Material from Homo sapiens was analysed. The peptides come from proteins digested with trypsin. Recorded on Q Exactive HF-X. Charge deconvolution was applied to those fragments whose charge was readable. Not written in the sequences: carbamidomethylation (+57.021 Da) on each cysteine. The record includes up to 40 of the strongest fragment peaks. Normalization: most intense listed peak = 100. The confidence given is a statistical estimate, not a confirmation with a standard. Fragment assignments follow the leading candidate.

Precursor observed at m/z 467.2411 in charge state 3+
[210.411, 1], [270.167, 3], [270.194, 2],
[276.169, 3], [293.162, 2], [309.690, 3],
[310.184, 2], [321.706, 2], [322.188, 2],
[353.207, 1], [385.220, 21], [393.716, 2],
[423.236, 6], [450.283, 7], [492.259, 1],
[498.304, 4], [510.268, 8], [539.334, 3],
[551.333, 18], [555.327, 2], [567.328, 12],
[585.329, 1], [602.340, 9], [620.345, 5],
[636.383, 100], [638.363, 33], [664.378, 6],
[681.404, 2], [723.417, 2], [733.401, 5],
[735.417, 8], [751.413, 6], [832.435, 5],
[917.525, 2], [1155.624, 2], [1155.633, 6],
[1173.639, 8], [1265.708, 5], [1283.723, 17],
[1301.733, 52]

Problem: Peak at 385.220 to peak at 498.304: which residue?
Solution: Gap 113.084: leucine or isoleucine (L/I), residue mass 113.084.

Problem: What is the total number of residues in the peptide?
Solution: Length: 11 residues.

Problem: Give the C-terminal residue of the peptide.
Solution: Lysine, K.

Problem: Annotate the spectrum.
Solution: {"638.363": "y5", "385.220": "b3", "551.333": "y4", "567.328": "b5-H3PO4", "735.417": "y6", "450.283": "y3", "664.378": "b6-H3PO4", "751.413": "b7-H3PO4", "498.304": "b4", "276.169": "y4^2", "917.525": "y8-H3PO4", "1155.624": "b10-H3PO4", "270.194": "b2", "492.259": "int STFR"}

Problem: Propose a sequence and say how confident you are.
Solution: RIDIS[Phospho]PSTFRK 99%

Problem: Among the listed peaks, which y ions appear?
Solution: y3, y4, y5 and y6.

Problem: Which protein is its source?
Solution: Thyroid hormone receptor-associated protein 3 (THRAP3, Q9Y2W1), residues 678 to 688.

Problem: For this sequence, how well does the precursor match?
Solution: Using the theoretical m/z of 467.2413, one obtains an error of -0.4 ppm.

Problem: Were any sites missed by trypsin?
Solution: Yes, 2; the enzyme did not cut after R1 and R10.